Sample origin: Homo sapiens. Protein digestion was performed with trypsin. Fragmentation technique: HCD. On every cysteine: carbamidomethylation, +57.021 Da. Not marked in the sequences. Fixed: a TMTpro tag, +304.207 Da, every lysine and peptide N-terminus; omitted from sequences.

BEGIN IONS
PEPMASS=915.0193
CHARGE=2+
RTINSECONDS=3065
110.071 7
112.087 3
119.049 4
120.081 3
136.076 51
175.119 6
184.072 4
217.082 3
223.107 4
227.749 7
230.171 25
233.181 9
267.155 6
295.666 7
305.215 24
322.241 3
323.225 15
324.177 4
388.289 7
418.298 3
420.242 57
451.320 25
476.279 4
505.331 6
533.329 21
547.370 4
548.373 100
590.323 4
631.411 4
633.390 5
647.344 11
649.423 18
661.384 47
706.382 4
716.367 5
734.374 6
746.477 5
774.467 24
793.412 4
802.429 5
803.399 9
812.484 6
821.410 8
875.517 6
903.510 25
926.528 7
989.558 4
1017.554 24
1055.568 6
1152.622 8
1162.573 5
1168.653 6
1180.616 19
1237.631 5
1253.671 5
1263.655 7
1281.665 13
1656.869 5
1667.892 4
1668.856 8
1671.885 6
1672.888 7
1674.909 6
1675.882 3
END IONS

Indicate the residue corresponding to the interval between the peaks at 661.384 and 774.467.
With a residue mass of 113.084, leucine or isoleucine (L/I) matches the gap of 113.083.

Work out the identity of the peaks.
- 451.320: y1+ +K
- 548.373: y2+ +P
- 649.423: y3+ +T
- 812.484: y4+ +Y
- 926.528: y5+ +N
- 1055.568: y6+ +E
- 1168.653: y7+ +L
- 420.242: b1+ +D
- 533.329: b2+ +I
- 661.384: b3+ +Q
- 774.467: b4+ +L
- 903.510: b5+ +E
- 1017.554: b6+ +N
- 1180.616: b7+ +Y
- 1281.665: b8+ +T
- 631.411: y3-H2O+
- 1263.655: b8-H2O+
- 505.331: a2+
- 633.390: a3+
- 746.477: a4+
- 875.517: a5+
- 989.558: a6+
- 1152.622: a7+
- 1253.671: a8+
- 136.076: Y immonium
- 305.215: whole tag

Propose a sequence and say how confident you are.
DIQLENYTPK (firm, 99%)

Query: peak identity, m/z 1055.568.
That peak, m/z 1055.568, is y6+: the last 6 residues (ENYTPK), charge 1+.

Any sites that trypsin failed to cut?
None present.